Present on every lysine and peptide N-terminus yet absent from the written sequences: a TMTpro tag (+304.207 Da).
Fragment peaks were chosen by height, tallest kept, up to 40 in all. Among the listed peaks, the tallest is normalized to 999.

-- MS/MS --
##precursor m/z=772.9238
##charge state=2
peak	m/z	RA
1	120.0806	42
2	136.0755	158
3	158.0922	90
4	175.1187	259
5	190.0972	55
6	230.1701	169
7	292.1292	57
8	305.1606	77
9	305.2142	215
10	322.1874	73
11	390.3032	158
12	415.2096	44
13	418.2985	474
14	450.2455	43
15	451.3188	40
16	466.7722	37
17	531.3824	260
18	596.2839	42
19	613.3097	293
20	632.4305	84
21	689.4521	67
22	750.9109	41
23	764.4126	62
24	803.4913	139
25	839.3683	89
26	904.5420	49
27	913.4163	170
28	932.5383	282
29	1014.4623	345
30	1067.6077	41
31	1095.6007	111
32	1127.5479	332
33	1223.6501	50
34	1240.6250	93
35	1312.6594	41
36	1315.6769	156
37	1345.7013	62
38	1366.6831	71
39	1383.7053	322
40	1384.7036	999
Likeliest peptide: LITGNEYQFR (confidence 99%)
PTMs: only the fixed ones
Precursor error: +0.7 ppm
Matched intensity: 66%
Bonds covered: 9 of 9
Protein match: Titin (Ttn, A2ASS6)
Precursor neutral mass: 1543.833 Da
Interpreted peaks:
175.1187 y1
322.1874 y2
450.2455 y3
613.3097 y4
913.4163 y7
1014.4623 y8
1127.5479 y9
418.2985 b1
531.3824 b2
632.4305 b3
689.4521 b4
803.4913 b5
932.5383 b6
1095.6007 b7
1223.6501 b8
158.0922 y1-NH3
305.1606 y2-NH3
596.2839 y4-NH3
839.3683 y6-NH3
390.3032 a1
904.5420 a6
1067.6077 a7
764.4126 precursor-NH3(2+)
292.1292 int YQ
120.0806 imm(F)
136.0755 imm(Y)
305.2142 whole tag

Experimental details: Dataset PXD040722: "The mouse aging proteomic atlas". Source organism: Mus musculus. Experimental condition: strain: C57BL/6J; genotype: wild type; mixed in run: ages 6, 15, 24 and 30 months. Proteins were proteolysed with trypsin. Instrument used: Orbitrap Fusion Lumos.